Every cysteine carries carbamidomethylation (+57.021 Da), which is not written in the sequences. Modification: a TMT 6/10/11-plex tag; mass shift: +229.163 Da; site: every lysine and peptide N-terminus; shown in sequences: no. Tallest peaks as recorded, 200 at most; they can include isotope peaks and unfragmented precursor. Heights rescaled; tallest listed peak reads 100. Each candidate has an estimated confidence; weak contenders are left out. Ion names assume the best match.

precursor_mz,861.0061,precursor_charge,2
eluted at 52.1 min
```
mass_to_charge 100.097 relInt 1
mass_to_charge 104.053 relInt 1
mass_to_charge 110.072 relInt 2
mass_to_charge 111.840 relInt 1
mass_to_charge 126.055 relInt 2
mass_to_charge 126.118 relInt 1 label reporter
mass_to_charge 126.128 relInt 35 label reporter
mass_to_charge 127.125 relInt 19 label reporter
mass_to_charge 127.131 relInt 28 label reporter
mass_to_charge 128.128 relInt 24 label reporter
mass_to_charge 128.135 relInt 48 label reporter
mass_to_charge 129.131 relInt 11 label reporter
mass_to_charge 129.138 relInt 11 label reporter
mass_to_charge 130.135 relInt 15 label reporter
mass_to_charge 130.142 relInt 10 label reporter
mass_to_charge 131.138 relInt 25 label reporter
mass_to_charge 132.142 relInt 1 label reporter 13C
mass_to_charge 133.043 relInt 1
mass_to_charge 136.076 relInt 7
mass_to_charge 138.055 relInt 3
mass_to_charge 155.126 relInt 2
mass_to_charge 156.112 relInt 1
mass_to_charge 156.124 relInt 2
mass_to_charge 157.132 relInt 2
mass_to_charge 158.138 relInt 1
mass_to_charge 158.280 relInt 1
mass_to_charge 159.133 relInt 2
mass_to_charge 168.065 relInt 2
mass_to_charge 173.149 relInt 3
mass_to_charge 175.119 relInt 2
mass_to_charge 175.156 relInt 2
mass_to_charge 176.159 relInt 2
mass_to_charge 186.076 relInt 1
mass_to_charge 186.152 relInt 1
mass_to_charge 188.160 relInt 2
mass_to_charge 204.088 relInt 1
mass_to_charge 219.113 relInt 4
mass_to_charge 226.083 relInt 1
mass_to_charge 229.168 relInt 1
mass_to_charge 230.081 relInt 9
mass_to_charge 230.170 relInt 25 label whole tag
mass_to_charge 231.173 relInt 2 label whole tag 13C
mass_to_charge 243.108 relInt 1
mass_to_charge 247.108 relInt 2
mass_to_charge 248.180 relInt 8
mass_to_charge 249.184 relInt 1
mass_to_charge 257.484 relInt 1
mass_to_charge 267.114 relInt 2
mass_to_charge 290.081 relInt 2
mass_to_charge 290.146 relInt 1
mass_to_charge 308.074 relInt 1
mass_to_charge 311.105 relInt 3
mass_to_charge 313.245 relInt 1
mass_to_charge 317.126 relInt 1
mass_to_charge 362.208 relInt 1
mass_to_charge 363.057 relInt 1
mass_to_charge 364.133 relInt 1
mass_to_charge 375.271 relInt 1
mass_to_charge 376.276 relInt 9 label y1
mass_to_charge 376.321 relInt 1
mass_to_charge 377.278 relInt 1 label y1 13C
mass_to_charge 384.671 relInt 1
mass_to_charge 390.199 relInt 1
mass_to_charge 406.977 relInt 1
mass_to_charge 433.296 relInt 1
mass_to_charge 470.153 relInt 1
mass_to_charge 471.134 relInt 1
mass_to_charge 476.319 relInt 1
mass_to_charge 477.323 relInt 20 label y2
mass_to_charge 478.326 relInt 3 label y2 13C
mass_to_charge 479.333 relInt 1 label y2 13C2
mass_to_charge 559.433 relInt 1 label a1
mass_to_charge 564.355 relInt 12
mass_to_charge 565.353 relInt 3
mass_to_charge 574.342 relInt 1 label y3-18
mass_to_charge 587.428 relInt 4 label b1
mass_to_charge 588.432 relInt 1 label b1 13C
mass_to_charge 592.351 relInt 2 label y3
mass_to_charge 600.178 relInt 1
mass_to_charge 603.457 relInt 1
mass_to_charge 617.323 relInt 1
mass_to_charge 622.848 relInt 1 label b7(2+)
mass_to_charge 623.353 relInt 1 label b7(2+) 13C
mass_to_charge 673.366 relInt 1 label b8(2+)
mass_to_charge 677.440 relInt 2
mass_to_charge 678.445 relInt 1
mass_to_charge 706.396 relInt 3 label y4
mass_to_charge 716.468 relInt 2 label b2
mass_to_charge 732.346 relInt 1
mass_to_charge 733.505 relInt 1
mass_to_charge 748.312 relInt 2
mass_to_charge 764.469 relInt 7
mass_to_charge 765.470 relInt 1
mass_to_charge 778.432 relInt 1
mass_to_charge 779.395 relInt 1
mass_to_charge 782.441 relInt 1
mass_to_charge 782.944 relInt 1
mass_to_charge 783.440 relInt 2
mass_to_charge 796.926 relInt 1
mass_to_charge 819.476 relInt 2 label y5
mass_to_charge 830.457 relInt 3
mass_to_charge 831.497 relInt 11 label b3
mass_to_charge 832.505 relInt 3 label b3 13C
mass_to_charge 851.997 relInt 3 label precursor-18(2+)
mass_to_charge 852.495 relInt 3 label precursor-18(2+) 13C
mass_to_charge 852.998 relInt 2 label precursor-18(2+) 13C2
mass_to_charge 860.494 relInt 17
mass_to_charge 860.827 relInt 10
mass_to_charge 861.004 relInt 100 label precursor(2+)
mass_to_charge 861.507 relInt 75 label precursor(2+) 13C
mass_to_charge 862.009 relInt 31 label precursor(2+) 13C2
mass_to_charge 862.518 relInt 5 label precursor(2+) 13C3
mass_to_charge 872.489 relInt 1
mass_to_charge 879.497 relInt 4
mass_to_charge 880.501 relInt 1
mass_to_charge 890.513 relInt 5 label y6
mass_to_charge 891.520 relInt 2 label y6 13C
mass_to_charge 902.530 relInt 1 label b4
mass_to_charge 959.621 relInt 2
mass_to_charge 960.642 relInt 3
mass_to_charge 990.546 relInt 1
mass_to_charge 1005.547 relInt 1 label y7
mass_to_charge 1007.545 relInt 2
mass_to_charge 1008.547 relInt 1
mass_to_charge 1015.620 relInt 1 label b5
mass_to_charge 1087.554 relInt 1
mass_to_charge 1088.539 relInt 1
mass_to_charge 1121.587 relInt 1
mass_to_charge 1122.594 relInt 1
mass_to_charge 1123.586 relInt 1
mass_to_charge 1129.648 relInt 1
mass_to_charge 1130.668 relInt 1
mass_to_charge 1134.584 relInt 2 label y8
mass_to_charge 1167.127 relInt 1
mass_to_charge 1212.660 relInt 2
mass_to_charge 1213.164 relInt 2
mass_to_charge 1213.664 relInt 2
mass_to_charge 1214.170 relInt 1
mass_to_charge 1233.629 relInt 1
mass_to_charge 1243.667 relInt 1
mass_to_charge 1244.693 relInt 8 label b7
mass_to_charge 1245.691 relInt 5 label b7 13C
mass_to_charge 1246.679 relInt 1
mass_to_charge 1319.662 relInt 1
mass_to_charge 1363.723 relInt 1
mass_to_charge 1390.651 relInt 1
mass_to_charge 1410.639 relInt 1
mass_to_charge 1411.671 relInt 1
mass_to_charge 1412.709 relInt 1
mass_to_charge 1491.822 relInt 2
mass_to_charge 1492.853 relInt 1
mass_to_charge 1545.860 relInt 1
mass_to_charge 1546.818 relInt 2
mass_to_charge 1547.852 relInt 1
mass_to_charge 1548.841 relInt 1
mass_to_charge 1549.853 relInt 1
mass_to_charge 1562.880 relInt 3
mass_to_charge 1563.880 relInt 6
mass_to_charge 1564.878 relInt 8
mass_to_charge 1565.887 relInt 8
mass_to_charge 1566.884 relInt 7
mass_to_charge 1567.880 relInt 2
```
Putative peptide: KEDALNDTK
Confidence: 0.99
Modified residues: only the fixed ones; Molecular formula: C66[13C]12H132N15[15N]3O24; Calculated monoisotopic mass: 1719.9975 Da; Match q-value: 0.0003; Protein match: Clusterin (CLU, P25473); Protein positions: 81-89; Taxon: Canis lupus

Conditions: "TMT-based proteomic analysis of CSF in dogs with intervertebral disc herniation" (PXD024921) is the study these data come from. Source organism: Canis lupus familiaris. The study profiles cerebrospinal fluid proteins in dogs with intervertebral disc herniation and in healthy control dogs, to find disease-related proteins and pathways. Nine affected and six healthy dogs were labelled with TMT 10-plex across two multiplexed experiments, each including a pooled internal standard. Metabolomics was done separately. CSF proteins (35 µg) reduced, alkylated, acetone-precipitated, trypsin-digested, TMT 10-plex labelled with pooled internal standard (131); nano-LC on 50 cm PepMap C18, 120 min gradient, Q Exactive Plus positive DDA Top8. Conditions of this sample: material: cerebrospinal fluid; multiplexed groups: intervertebral disc herniation and healthy control, with pooled internal standard. Proteins were subjected to digestion with trypsin. MS used: Q Exactive Plus.